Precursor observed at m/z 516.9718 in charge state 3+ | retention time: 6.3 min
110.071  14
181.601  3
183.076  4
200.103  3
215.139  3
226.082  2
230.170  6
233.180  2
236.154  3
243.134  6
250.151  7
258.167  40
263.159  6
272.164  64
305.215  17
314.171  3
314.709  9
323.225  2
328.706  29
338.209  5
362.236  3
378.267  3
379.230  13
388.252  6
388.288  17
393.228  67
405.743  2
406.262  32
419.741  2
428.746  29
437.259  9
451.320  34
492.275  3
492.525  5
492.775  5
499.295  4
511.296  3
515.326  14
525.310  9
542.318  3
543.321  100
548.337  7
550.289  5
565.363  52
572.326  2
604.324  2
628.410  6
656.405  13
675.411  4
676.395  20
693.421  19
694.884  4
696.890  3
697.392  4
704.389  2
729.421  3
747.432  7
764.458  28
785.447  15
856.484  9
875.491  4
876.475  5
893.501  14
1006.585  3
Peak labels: 451.320 = y1, 565.363 = y2, 693.421 = y3, 764.458 = y4, 893.501 = y5, 1006.585 = y6, 572.326 = y7++, 406.262 = b1, 543.321 = b2, 272.164 = b2++, 656.405 = b3, 328.706 = b3++, 785.447 = b4, 393.228 = b4++, 856.484 = b5, 428.746 = b5++, 492.775 = b6++, 548.337 = y2-NH3, 675.411 = y3-H2O, 676.395 = y3-NH3, 747.432 = y4-NH3, 875.491 = y5-H2O, 876.475 = y5-NH3, 525.310 = b2-H2O, 263.159 = b2-H2O++, 419.741 = b5-H2O++, 378.267 = a1, 515.326 = a2, 628.410 = a3, 511.296 = precursor-NH3+++, 200.103 = AQ internal, 215.139 = LE-CO internal, 243.134 = LE internal, 314.171 = LEA internal, 110.071 = imm H, 305.215 = intact tag
ID: [TMTpro]-THLEAQNK[TMTpro], probability 0.70; alternatively [TMTpro]-THIEAQNK[TMTpro], probability 0.30

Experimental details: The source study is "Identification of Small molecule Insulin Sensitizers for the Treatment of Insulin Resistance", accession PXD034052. Organism: Mus musculus. Sample details: multiplex: pooled TMTpro-16plex channels of mixed experimental conditions. Proteolysis was carried out with trypsin. Instrument: Orbitrap Eclipse, HCD.